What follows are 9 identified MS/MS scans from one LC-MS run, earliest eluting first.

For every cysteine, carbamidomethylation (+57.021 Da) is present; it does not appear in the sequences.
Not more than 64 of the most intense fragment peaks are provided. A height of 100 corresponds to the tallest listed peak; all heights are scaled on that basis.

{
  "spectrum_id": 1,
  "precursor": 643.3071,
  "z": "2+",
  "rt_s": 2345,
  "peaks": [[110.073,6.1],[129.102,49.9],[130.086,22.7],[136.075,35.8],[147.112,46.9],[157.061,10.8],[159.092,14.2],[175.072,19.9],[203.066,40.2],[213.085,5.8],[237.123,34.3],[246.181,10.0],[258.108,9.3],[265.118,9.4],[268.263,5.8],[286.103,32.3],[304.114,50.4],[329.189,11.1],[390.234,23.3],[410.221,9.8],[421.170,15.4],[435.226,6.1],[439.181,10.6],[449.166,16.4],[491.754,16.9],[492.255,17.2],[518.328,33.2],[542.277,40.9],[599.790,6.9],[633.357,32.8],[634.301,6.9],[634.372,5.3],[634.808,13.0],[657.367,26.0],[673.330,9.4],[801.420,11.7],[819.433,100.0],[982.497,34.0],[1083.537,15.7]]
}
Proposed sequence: SDTYWDKGSVK, probability 99%
Explained peaks: [(129.102, "y1-H2O"), (130.086, "y1-NH3"), (136.075, "Y immonium"), (147.112, "y1"), (159.092, "W immonium"), (175.072, "a2"), (203.066, "b2"), (237.123, "internal TY-CO"), (246.181, "y2"), (265.118, "internal TY"), (286.103, "b3-H2O"), (304.114, "b3"), (390.234, "y4"), (410.221, "y7 2+"), (449.166, "b4-H2O"), (491.754, "y8 2+"), (492.255, "y8 2+ M+1"), (518.328, "y5"), (542.277, "y9 2+"), (599.790, "y10 2+"), (633.357, "y6"), (634.301, "parent-H2O 2+"), (801.420, "y7-H2O"), (819.433, "y7"), (982.497, "y8"), (1083.537, "y9")]

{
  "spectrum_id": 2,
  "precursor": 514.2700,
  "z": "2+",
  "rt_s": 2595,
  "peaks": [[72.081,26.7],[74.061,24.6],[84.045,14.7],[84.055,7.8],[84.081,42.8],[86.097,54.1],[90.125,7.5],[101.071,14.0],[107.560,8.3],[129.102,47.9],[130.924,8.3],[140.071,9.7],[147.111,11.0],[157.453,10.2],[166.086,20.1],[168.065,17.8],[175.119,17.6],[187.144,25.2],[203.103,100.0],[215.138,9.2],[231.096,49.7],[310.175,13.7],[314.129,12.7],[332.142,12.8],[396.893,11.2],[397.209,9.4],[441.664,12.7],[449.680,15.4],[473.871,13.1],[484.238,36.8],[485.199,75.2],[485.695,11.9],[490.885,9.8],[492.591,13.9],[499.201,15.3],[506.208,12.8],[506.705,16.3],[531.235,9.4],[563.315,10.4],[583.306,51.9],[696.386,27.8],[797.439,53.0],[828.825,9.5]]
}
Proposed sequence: TETIVSSYK, probability 99%
Explained peaks: [(72.081, "V immonium"), (74.061, "a1"), (84.045, "E-H2O immonium"), (84.081, "K-NH3 immonium"), (86.097, "L/I immonium"), (129.102, "y1-H2O"), (147.111, "y1"), (187.144, "internal TI-CO"), (203.103, "a2"), (215.138, "internal TI"), (231.096, "b2"), (310.175, "y2"), (314.129, "b3-H2O"), (332.142, "b3"), (397.209, "y3"), (484.238, "y4"), (583.306, "y5"), (696.386, "y6"), (797.439, "y7")]

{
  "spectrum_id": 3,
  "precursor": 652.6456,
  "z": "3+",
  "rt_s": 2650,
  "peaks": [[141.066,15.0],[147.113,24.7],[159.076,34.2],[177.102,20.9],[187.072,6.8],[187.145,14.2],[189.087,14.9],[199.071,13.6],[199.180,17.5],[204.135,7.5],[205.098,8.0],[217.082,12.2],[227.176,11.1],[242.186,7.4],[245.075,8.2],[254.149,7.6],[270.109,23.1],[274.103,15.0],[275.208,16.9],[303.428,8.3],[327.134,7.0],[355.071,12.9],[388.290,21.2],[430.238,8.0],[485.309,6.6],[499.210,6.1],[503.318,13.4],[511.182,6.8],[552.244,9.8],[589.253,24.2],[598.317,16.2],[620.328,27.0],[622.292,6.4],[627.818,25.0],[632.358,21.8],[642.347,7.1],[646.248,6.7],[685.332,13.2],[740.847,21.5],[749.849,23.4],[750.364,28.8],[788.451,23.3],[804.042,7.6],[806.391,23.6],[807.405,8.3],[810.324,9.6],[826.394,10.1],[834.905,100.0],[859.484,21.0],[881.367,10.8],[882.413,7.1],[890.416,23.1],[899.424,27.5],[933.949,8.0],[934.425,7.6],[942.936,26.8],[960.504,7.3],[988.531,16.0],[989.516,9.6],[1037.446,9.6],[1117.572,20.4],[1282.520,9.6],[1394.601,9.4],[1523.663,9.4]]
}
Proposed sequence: ASEGIEDHEEAGVEDLKK, probability 99%
Explained peaks: [(141.066, "b2-H2O"), (147.113, "y1"), (159.076, "b2"), (187.072, "internal EG"), (189.087, "internal SE-CO"), (199.071, "internal SE-H2O"), (217.082, "internal SE"), (242.186, "internal LK"), (245.075, "internal ED"), (270.109, "b3-H2O"), (274.103, "internal SEG"), (275.208, "y2"), (327.134, "b4-H2O"), (388.290, "y3"), (485.309, "y4-H2O"), (503.318, "y4"), (627.818, "y11 2+"), (632.358, "y5"), (685.332, "y12 2+"), (740.847, "y13-H2O 2+"), (749.849, "y13 2+"), (788.451, "y7"), (806.391, "y14 2+"), (826.394, "y15-NH3 2+"), (834.905, "y15 2+"), (859.484, "y8"), (890.416, "y16-H2O 2+"), (899.424, "y16 2+"), (933.949, "y17-H2O 2+"), (934.425, "y17-NH3 2+"), (942.936, "y17 2+"), (988.531, "y9"), (1117.572, "y10")]

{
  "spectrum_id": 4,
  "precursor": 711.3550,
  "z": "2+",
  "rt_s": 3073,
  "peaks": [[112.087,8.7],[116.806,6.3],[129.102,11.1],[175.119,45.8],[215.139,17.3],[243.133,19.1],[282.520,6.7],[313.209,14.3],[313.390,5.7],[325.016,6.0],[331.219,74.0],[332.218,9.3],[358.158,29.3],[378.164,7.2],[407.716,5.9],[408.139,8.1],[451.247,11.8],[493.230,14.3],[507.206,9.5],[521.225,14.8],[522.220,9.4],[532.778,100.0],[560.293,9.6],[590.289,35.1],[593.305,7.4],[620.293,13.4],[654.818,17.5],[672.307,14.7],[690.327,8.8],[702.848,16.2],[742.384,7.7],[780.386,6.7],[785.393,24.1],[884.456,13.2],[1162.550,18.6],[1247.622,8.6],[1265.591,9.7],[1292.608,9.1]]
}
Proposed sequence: IEDYVLENDRR, probability 99%
Explained peaks: [(112.087, "R-NH3 immonium"), (175.119, "y1"), (215.139, "a2"), (243.133, "b2"), (313.209, "y2-H2O"), (331.219, "y2"), (358.158, "b3"), (378.164, "internal DYV"), (408.139, "internal EDY"), (451.247, "y7 2+"), (493.230, "a4"), (507.206, "internal EDYV"), (521.225, "b4"), (532.778, "y8 2+"), (560.293, "y4"), (590.289, "y9 2+"), (620.293, "b5"), (654.818, "y10 2+"), (672.307, "y5-NH3"), (702.848, "parent-NH3 2+"), (785.393, "y6-NH3"), (884.456, "y7-NH3"), (1162.550, "y9-NH3")]

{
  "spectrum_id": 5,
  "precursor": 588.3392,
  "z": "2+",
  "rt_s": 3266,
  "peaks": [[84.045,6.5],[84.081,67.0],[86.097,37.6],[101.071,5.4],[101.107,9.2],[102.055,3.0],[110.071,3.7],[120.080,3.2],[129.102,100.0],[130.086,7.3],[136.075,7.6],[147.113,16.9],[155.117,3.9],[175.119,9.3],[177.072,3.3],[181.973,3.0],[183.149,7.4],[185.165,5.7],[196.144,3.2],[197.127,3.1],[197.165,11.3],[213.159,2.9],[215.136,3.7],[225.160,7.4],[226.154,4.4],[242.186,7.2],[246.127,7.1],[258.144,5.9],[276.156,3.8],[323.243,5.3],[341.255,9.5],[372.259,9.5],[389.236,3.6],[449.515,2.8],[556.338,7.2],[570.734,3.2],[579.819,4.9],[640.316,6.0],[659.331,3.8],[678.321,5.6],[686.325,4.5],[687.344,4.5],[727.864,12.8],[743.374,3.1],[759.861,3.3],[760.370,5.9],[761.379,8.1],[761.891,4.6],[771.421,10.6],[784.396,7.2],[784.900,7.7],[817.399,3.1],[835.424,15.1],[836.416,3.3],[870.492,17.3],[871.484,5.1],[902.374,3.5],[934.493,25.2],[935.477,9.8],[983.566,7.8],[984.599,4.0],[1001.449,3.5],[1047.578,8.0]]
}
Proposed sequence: KLVGLEM[+15.9949]IEK, probability 99%
Explained peaks: [(84.045, "E-H2O immonium"), (84.081, "K-NH3 immonium"), (86.097, "L/I immonium"), (101.107, "a1"), (102.055, "E immonium"), (129.102, "y1-H2O"), (130.086, "y1-NH3"), (147.113, "y1"), (225.160, "b2-NH3"), (242.186, "b2"), (258.144, "y2-H2O"), (276.156, "y2"), (323.243, "b3-H2O"), (341.255, "b3"), (389.236, "y3"), (556.338, "parent-CH4SO 2+"), (579.819, "parent-NH3 2+"), (761.379, "y6-NH3"), (771.421, "y7-CH4SO"), (835.424, "y7"), (870.492, "y8-CH4SO"), (934.493, "y8"), (1047.578, "y9")]

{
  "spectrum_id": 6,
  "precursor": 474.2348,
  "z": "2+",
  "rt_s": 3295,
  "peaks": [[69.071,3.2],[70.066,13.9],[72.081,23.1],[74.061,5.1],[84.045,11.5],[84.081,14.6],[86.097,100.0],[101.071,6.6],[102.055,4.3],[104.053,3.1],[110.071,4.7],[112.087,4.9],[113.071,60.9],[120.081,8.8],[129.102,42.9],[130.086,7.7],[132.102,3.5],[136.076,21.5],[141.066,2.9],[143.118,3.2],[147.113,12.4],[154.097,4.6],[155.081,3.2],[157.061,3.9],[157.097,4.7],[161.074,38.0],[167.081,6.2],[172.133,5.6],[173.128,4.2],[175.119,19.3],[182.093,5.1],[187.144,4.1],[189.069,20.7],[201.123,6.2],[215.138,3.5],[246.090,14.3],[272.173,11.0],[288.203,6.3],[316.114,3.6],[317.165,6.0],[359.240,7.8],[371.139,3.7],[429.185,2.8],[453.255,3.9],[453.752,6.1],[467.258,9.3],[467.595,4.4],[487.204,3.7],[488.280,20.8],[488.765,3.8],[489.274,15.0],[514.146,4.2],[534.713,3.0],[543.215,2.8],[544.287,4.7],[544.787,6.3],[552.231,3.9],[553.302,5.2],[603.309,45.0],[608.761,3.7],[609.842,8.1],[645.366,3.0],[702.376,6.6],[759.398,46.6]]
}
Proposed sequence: GMGVDEALR, probability 99%
Explained peaks: [(72.081, "V immonium"), (84.045, "E-H2O immonium"), (86.097, "L/I immonium"), (102.055, "E immonium"), (104.053, "M immonium"), (112.087, "R-NH3 immonium"), (129.102, "internal GV-CO"), (157.097, "internal GV"), (161.074, "a2"), (175.119, "y1"), (189.069, "b2"), (246.090, "b3"), (288.203, "y2"), (316.114, "internal DEA"), (359.240, "y3"), (488.280, "y4"), (603.309, "y5"), (702.376, "y6"), (759.398, "y7")]

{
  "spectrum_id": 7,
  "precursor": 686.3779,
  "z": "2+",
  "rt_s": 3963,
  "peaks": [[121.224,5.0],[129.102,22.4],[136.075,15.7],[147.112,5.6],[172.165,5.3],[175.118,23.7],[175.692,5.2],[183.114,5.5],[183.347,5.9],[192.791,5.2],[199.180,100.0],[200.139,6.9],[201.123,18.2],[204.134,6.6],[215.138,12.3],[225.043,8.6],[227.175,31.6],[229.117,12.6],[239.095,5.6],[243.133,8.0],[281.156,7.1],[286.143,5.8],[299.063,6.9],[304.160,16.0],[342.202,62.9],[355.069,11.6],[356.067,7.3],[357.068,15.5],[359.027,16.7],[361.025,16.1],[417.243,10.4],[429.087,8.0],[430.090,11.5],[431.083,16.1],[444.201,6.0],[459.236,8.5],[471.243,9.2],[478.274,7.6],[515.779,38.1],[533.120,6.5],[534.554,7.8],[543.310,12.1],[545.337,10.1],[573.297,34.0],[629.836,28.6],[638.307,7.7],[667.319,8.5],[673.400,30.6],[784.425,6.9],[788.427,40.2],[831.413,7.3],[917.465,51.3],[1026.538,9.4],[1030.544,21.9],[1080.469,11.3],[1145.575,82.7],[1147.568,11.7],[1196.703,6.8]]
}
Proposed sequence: LLDLEDQKIER, probability 99%
Explained peaks: [(175.118, "y1"), (199.180, "a2"), (201.123, "internal LD-CO"), (215.138, "internal LE-CO"), (227.175, "b2"), (229.117, "internal LD"), (243.133, "internal LE"), (304.160, "y2"), (342.202, "b3"), (417.243, "y3"), (459.236, "y7 2+"), (471.243, "internal LDLE"), (515.779, "y8 2+"), (545.337, "y4"), (573.297, "y9 2+"), (629.836, "y10 2+"), (673.400, "y5"), (788.427, "y6"), (917.465, "y7"), (1030.544, "y8"), (1145.575, "y9")]

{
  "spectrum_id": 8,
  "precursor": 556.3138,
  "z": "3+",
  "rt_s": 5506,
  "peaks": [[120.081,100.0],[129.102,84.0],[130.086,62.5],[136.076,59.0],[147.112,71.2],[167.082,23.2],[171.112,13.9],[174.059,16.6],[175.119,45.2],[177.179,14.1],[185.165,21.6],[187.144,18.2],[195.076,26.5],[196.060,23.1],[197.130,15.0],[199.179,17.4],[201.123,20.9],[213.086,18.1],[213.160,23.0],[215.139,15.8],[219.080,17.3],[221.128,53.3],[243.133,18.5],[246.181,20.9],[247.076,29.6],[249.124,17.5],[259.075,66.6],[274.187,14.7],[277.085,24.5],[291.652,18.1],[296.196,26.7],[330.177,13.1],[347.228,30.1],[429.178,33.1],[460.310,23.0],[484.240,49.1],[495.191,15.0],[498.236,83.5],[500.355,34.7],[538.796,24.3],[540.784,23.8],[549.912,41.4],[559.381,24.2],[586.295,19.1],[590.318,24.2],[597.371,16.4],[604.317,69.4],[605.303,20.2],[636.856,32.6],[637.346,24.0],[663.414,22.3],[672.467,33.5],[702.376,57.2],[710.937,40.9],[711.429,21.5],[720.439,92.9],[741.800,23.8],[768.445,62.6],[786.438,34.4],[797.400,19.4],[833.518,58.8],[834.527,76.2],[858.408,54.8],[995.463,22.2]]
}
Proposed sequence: MDINRLDHLVLTVK, probability 99%
Explained peaks: [(129.102, "y1-H2O"), (130.086, "y1-NH3"), (147.112, "y1"), (219.080, "a2"), (246.181, "y2"), (247.076, "b2"), (347.228, "y3"), (460.310, "y4"), (498.236, "b8 2+"), (559.381, "y5"), (597.371, "y10 2+"), (604.317, "b10 2+"), (672.467, "y6"), (702.376, "b12-H2O 2+"), (710.937, "y12 2+"), (768.445, "y13 2+"), (858.408, "b7"), (995.463, "b8")]
Probably mixed in: EM[+15.9949]IGYLLVR (2+), giving y1 175.119, y2 274.187, b2 277.085, y4 500.355, y5 663.414, y6 720.439, y7 833.518

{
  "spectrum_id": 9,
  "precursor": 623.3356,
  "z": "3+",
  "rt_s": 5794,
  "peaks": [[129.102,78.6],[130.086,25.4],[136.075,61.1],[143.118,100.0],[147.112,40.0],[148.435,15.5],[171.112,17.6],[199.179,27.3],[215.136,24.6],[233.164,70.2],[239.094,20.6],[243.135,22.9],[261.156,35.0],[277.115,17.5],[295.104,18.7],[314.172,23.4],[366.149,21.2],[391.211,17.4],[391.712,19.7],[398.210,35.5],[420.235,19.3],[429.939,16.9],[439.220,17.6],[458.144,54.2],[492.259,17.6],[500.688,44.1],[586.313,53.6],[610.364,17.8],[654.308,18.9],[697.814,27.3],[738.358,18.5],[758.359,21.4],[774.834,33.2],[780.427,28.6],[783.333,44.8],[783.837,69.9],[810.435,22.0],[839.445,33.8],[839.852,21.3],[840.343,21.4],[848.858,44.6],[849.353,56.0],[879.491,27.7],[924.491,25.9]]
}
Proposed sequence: LFEALEIQNAELVHNK, probability 90%
Explained peaks: [(129.102, "y1-H2O"), (130.086, "y1-NH3"), (147.112, "y1"), (233.164, "a2"), (261.156, "b2"), (398.210, "y3"), (610.364, "y5"), (810.435, "y7"), (924.491, "y8")]

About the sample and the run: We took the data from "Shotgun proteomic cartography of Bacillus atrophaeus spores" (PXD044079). The sample under study is from Bacillus atrophaeus ATCC 9372. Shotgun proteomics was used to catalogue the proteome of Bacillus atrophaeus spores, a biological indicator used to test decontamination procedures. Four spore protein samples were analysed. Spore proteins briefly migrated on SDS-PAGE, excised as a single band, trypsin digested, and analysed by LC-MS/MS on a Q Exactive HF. Conditions of this sample: strain: ATCC 9372; material: spores; extract: SDS-PAGE single band, trypsin digest. The proteins underwent trypsin digestion. Which instrument? Q Exactive HF.